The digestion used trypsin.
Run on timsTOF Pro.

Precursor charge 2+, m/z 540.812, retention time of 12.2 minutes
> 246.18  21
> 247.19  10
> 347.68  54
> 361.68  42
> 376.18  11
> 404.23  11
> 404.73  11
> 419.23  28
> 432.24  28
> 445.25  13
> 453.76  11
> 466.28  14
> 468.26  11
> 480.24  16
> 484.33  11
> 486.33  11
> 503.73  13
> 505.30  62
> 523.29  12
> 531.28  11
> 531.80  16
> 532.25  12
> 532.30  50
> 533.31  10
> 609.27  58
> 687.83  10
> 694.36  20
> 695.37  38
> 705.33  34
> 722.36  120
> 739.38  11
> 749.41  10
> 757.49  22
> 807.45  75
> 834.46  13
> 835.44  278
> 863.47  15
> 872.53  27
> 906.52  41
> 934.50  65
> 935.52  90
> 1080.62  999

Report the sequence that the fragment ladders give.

A precursor at m/z 540.812 with charge 2+ means a neutral mass of 1079.609 Da.

From the C-terminus, the y series, with water plus one proton (19.018) as its origin:
y2 246.18: +227.16 = possibly K + V
y 757.49: +511.31 = residues not identified by this step
y 872.53: +115.04 = D
Final y -> MH+: 208.09 = possibly A + H

b series, N-terminal residue first, counted from a proton (1.007):
b 480.24: +479.23 = residues not identified by this step
b 609.27: +129.03 = E
b 722.36: +113.09 = L/I
b 835.44: +113.08 = L/I
b 934.50: +99.06 = V
How far from the last b ion to MH+ minus water? 128.11 = K

b 480.24 plus y 757.49 differs from the neutral mass plus two protons by 156.11 = R

Reading, N- to C-terminus: (208.09 Da)DRELLVK (unresolved stretches are given as masses). L = Leu or Ile.

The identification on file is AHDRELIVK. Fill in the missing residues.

- AH: calculated 208.096, observed 208.09
Calculated mass 1079.609 Da; observed 1079.609 Da.

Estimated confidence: almost certain
Assignments:
ion	m/z
y(2)	246.18
b(6)²⁺	361.68
b(4)	480.24
y(8)²⁺	505.30
prec-H2O²⁺	531.80
prec-NH3²⁺	532.30
b(5)	609.27
b(6)-NH3	705.33
b(6)	722.36
y(6)	757.49
a(7)	807.45
b(7)	835.44
y(7)	872.53
a(8)	906.52
b(8)	934.50
prec	1080.62